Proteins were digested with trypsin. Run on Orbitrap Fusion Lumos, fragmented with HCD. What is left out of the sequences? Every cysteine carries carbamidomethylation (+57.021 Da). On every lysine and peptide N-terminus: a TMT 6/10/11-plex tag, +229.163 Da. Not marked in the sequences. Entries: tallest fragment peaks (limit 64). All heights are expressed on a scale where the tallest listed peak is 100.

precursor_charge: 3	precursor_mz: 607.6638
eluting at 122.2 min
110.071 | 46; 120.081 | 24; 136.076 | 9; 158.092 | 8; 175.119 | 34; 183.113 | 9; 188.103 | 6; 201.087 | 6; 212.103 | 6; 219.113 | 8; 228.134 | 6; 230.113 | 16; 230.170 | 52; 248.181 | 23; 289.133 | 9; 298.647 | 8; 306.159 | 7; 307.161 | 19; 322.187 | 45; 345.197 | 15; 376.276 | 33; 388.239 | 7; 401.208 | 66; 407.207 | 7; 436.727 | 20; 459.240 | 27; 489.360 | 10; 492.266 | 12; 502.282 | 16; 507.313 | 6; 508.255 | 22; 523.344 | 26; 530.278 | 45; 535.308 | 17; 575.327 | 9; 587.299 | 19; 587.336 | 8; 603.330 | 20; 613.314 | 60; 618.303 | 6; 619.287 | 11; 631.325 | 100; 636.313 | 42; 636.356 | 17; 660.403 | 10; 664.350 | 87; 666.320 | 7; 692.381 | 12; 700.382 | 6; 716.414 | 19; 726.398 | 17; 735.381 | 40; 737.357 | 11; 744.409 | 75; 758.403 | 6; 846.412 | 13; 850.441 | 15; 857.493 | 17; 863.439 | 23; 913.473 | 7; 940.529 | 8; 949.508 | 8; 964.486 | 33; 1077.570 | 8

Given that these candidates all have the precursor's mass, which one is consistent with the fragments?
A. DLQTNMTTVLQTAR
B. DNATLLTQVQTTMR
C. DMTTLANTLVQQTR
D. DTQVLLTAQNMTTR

Answer: B

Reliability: firm, 99%
Fragment matches: 631.325 -> b4, 744.409 -> b5, 613.314 -> b4-H2O, 230.170 -> tag ion, 530.278 -> b3, 636.313 -> y5, 735.381 -> y6, 175.119 -> y1, 964.486 -> y8, 459.240 -> b2, 863.439 -> y7, 508.255 -> y4, 603.330 -> a4, 716.414 -> a5, 726.398 -> b5-H2O, 857.493 -> b6, 502.282 -> a3, 230.113 -> internal TQ, 345.197 -> b1, 846.412 -> y7-NH3, 619.287 -> y5-NH3, 289.133 -> y2-NH3, 158.092 -> y1-NH3, 1077.570 -> y9, 940.529 -> b7-H2O, 306.159 -> y2, 407.207 -> y3, 212.103 -> internal TQ-H2O, 618.303 -> y5-H2O, 228.134 -> internal QV